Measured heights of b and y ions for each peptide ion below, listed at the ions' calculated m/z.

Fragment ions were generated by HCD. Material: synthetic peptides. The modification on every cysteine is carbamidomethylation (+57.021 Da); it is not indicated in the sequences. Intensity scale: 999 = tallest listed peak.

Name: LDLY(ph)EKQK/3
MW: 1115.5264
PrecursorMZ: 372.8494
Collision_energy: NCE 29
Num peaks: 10
138.0893 30 y2++
147.1128 440 y1
229.1183 320 b2
275.1714 180 y2
388.1729 190 y5++
403.2664 210 y3
444.7150 350 y6++
502.2285 210 y7++
532.3090 300 y4
775.3386 999 y5

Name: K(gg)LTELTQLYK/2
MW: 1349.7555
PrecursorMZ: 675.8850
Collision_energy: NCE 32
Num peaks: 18
147.1128 140 y1
310.1761 270 y2
356.2292 250 b2
400.7292 10 b6++
423.2602 140 y3
457.2769 140 b3
551.3188 90 y4
586.3195 40 b4
652.3665 220 y5
699.4036 60 b5
765.4505 170 y6
800.4512 40 b6
894.4931 210 y7
928.5098 80 b7
995.5408 999 y8
1041.5939 60 b8
1108.6249 210 y9
1204.6572 20 b9

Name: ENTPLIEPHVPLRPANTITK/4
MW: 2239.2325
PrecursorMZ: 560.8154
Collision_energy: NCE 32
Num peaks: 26
147.1128 120 y1
244.0928 240 b2
248.1605 230 y2
345.1405 80 b3
361.2445 10 y3
370.8925 20 y10+++
449.6016 120 y12+++
481.9525 739 y13+++
524.9667 60 y14+++
555.2773 110 b5
555.8351 959 y10++
562.6614 160 y15+++
600.3561 200 y16+++
605.3693 280 y11++
632.7070 749 y17+++
666.3896 100 y18+++
673.8988 140 y12++
722.4252 999 y13++
744.4250 40 y7
786.9465 300 y14++
843.4885 440 y15++
900.0305 140 y16++
900.5261 160 y8
948.5569 30 y17++
1110.6630 170 y10
1209.7313 30 y11